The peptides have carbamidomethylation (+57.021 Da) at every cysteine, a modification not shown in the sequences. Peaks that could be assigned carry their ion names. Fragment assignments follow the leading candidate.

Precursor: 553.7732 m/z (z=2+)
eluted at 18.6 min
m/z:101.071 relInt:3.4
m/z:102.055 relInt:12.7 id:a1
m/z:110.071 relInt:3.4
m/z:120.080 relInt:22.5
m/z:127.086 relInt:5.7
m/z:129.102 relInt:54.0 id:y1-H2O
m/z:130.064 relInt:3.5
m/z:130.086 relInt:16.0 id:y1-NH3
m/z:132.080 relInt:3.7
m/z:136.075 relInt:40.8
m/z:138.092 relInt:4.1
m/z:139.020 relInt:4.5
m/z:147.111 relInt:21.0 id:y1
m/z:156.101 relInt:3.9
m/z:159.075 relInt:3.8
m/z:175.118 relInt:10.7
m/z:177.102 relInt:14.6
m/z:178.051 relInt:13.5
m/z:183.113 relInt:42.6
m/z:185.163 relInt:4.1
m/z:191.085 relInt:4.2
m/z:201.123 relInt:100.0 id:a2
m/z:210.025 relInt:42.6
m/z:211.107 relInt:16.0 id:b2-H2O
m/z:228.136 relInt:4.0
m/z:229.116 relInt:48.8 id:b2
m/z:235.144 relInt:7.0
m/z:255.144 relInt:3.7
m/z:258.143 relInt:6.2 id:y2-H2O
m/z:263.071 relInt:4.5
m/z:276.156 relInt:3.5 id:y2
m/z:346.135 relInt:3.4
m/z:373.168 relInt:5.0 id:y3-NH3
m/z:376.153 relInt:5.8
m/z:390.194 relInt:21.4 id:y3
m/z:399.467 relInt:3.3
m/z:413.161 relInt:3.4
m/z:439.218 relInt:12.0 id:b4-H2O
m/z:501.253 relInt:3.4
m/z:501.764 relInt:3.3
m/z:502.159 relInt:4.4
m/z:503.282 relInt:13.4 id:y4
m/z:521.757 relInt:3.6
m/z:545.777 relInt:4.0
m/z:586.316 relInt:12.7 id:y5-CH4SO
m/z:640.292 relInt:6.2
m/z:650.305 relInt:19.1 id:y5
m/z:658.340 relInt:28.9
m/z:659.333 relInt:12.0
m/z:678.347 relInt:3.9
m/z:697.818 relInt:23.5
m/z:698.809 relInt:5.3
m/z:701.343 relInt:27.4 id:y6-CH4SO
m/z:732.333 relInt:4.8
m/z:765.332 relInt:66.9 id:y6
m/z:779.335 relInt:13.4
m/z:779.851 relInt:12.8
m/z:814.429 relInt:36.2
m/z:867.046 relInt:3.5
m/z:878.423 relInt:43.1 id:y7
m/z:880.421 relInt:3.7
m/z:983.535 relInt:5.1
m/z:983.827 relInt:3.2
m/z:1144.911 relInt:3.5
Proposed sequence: EVIDM[Oxidation]INEK (prob. 0.99)
Molecular formula: C46H79N11O18S; Calculated monoisotopic mass: 1105.5325 Da; Error: -0.6 ppm; Cleavages seen: 7 of 8; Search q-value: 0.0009; Protein: PtsGHI operon antiterminator (glcT, O31691); Measured neutral mass: 1105.532 Da; Residues the ladder does not order: E1-V2

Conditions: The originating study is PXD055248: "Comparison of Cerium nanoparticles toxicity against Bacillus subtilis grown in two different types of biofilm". Sample source (organism): Bacillus subtilis. The study compares the proteome of Bacillus subtilis grown in two biofilm modes, pellicle biofilm and swarming, and the bacterial response to cerium oxide and SiO2 nanoparticles at high and low concentrations in each mode. Shotgun proteomics was used to find differences linked to growth mode, such as sporulation, and to nanoparticle exposure, such as iron homeostasis. Recorded for this sample: strain: NCIB3610. The sample was digested using trypsin. Recorded on Q Exactive.